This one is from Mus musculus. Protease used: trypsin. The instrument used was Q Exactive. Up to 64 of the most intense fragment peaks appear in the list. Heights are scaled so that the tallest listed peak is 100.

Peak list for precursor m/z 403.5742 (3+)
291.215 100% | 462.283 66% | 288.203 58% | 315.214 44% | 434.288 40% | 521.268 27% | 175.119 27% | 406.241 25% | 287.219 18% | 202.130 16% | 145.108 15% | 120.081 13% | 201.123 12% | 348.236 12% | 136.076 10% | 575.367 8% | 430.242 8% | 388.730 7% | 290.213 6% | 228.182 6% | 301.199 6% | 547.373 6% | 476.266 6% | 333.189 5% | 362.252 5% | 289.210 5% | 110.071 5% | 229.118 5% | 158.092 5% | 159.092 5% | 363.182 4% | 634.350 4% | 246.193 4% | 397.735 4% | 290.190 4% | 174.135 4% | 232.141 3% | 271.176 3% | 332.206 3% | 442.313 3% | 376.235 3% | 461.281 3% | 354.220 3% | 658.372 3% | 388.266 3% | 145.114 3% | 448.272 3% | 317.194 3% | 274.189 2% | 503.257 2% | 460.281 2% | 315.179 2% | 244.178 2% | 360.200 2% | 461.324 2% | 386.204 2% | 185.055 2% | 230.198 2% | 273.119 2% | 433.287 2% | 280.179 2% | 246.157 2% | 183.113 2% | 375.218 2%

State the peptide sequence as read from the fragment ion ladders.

Given a precursor m/z of 403.5742 and a charge of 3+, the neutral mass equals 1207.701 Da.

y series, C-terminal residue first, counted from water plus a proton (19.018):
y1 291.215: +272.197 = K(+144.10)
y2 406.241: +115.026 = D
y3 521.268: +115.027 = D
y4 634.350: +113.082 = L/I
MH+ exceeds the last y ion by 574.36, corresponding to an unread stretch

b series, N-terminal end first, starting from the mass of a proton (1.007):
b1 202.130: +201.123 = G with the terminal +144.10
b2 315.214: +113.084 = L/I
b3 462.283: +147.069 = F
b4 575.367: +113.084 = L/I

With a calculated mass of 1207.706 Da, (itraq4)-GLFIIDDK(itraq4) is the matched peptide. The masses do not tell L from I, so that choice is not read from the ladders.

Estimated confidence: confident
Peak assignments:
120.081  imm(F)
145.108  cleaved tag
174.135  a1
201.123  int ID-CO
202.130  b1
229.118  int ID
274.189  y1-NH3
287.219  a2
291.215  y1
315.214  b2
406.241  y2
434.288  a3
462.283  b3
503.257  y3-H2O
521.268  y3
547.373  a4
575.367  b4
634.350  y4